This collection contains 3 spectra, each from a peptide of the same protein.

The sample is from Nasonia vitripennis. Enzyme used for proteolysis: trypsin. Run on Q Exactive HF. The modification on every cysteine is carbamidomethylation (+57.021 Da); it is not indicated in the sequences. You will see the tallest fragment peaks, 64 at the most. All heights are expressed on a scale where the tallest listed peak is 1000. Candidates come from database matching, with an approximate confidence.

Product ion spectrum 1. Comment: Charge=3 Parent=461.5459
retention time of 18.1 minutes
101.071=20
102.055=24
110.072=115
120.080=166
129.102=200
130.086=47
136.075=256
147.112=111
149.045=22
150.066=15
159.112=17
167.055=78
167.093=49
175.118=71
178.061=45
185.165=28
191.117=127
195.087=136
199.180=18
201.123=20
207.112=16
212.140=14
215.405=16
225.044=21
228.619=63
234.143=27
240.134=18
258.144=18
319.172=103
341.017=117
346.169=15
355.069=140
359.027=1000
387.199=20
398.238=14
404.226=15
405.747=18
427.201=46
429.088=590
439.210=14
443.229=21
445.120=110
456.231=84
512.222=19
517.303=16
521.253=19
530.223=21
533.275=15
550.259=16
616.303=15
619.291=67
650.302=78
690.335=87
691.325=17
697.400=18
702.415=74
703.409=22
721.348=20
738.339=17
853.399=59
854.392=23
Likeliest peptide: GHSTFYAYHGSR, 99%
Fragment matches: 110.072 H immonium, 120.080 F immonium, 136.075 Y immonium, 167.093 a2, 175.118 y1, 195.087 b2, 228.619 y4++, 319.172 y3, 427.201 y7++, 439.210 y4-NH3, 456.231 y4, 512.222 b5-H2O, 619.291 y5, 690.335 y6, 853.399 y7

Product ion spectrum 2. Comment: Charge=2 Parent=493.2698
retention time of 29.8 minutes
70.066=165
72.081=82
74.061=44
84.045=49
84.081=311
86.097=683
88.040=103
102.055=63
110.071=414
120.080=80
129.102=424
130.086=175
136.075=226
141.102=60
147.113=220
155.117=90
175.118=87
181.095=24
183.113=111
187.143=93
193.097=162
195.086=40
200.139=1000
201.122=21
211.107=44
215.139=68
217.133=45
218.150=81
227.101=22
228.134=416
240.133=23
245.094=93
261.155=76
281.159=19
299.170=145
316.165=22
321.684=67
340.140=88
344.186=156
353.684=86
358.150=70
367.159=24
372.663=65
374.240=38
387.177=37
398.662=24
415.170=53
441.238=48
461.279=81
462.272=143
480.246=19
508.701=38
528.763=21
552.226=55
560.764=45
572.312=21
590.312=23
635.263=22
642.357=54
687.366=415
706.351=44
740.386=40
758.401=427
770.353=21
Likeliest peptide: NIAPESIGGK, 99%
Fragment matches: 70.066 P immonium, 84.045 E-H2O immonium, 84.081 K-NH3 immonium, 86.097 L/I immonium, 102.055 E immonium, 129.102 y1-H2O, 130.086 y1-NH3, 147.113 y1, 183.113 internal SI-H2O, 200.139 a2, 201.122 internal SI, 211.107 b2-NH3, 227.101 internal PE, 228.134 b2, 261.155 y3, 281.159 b3-H2O, 299.170 b3, 344.186 y7++, 374.240 y4, 590.312 y6, 687.366 y7, 740.386 y8-H2O, 758.401 y8

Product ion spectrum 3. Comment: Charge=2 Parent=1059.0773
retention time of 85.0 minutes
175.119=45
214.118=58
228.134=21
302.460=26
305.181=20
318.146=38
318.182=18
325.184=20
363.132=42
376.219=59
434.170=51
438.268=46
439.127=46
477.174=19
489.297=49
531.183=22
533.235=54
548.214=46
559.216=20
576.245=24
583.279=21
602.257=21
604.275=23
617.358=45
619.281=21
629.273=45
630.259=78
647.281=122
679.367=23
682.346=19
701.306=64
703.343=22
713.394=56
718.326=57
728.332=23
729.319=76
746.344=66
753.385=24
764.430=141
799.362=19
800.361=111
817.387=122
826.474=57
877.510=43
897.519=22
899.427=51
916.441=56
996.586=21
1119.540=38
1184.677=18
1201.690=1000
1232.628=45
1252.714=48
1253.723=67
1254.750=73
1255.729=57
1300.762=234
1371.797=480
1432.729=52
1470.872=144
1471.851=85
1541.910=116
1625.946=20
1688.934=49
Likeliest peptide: VNSQM[Oxidation]AVAVPNLIFQIASAK, 99%
Fragment matches: 214.118 b2, 228.134 internal NL, 305.181 y3, 318.146 internal M[Oxidation]AV, 325.184 internal PNL, 363.132 internal SQM[Oxidation], 376.219 y4, 434.170 internal SQM[Oxidation]A, 438.268 internal PNLI, 477.174 internal NSQM[Oxidation], 489.297 y5, 559.216 b5-NH3, 576.245 b5, 583.279 b6-CH4SO, 617.358 y6, 629.273 b6-H2O, 630.259 b6-NH3, 647.281 b6, 682.346 b7-CH4SO, 713.394 internal PNLIFQ, 728.332 b7-H2O, 729.319 b7-NH3, 746.344 b7, 753.385 b8-CH4SO, 764.430 y7, 799.362 b8-H2O, 800.361 b8-NH3, 817.387 b8, 877.510 y8, 899.427 b9-NH3, 916.441 b9, 1184.677 y11-NH3, 1201.690 y11, 1300.762 y12, 1371.797 y13, 1470.872 y14, 1541.910 y15, 1688.934 y16

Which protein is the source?
Poly [ADP-ribose] polymerase (A0A7M7T8N1).

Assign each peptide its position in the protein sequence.
VNSQMAVAVPNLIFQIASAK (162-181), GHSTFYAYHGSR (195-206), NIAPESIGGK (285-294).

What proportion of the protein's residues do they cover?
Coverage 11% (42/376 residues).